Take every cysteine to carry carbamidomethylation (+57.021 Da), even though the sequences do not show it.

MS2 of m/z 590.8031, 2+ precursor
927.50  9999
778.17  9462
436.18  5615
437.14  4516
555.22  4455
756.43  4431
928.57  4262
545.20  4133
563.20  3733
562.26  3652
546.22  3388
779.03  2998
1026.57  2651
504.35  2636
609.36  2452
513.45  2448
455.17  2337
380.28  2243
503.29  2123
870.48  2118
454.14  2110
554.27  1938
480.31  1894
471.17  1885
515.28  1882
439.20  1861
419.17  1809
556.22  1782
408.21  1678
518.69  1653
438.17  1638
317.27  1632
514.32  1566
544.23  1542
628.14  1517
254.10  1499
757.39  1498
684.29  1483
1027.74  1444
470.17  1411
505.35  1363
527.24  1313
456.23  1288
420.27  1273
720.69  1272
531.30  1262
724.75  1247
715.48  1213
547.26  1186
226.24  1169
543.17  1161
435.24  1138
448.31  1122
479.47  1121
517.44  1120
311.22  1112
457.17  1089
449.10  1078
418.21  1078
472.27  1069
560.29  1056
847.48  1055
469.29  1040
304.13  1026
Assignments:
927.50,y8
436.18,y7^2+
756.43,y6
928.57,y8 iso1
562.26,y10^2+
1026.57,y9
609.36,y5
870.48,y7
554.27,b6-H2O
480.31,y4
408.21,b5-NH3
317.27,y3
254.10,b3
757.39,y6 iso1
684.29,b7-NH3
1027.74,y9 iso1
226.24,a3
311.22,b4
Top hit: GPVGNFEYLGK - firm, 99%
Modified residues: none
Chemical formula: C55H81N13O16
Calculated monoisotopic mass: 1179.5924 Da
Mass error: -0.7 ppm
Intensity explained: 36%
Bond coverage: 8 of 10
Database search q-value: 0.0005
Protein's organism: Trypanosoma cruzi
Measured neutral mass: 1179.592 Da
Residues whose order the peaks leave open: L9-K11

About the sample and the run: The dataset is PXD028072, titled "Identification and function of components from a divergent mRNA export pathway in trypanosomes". Organism: Trypanosoma cruzi Dm28c. Affinity-purified proteins were run into 4–12% NuPAGE gel, silver-stained, excised and digested in-gel with trypsin; peptides were analysed by nano LC-MS/MS on C18 with an Orbitrap (data-dependent CID). Conditions of this sample: strain: Dm28c; genotype: wild type. For digestion, trypsin was used. Instrument of acquisition: LTQ Orbitrap XL ETD. Fragment tolerance: 0.5 m/z.